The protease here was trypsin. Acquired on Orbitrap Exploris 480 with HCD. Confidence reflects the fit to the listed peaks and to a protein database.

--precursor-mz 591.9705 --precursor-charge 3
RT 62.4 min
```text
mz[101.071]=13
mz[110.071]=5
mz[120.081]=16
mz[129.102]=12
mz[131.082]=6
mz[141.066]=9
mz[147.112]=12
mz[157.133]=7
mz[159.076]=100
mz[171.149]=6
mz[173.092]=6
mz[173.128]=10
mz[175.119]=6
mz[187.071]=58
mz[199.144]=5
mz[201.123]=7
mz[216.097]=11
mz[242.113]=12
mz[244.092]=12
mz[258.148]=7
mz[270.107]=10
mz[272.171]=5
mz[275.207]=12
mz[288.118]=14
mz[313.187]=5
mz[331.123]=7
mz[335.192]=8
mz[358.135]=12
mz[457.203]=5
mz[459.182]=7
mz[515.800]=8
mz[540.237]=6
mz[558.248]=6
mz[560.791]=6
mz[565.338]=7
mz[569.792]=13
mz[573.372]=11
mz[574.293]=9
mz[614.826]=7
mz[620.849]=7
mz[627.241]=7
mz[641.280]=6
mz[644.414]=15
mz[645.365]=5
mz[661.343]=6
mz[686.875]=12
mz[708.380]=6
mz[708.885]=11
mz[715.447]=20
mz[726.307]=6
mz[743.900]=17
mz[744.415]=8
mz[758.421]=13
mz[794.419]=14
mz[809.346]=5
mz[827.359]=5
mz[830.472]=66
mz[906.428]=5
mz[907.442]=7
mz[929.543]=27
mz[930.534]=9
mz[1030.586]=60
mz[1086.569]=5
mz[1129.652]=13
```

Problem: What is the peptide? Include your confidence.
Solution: DATNDQVTVDAANAIKK
Match probability: 99%

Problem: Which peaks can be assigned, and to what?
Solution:
101.071 imm(Q)
129.102 y1-H2O
147.112 y1
159.076 a2
173.092 int AT
173.128 int VT-CO
187.071 b2
201.123 int VT
216.097 int TN
244.092 int DQ
270.107 b3-H2O
275.207 y2
288.118 b3
331.123 int TND
358.135 int NDQ
457.203 int NDQV
459.182 int TNDQ
515.800 y10²⁺
565.338 y11²⁺
573.372 y5
620.849 y12-NH3²⁺
627.241 b6-H2O
644.414 y6
686.875 y13²⁺
715.447 y7
726.307 b7-H2O
743.900 y14²⁺
794.419 y15²⁺
827.359 b8-H2O
830.472 y8
929.543 y9
1030.586 y10
1129.652 y11

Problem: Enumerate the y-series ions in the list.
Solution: y1, y2, y5, y6, y7, y8, y9, y10, y11, y13, y14 and y15.

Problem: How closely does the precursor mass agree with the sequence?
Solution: Theoretical m/z 591.9708; mass error -0.4 ppm.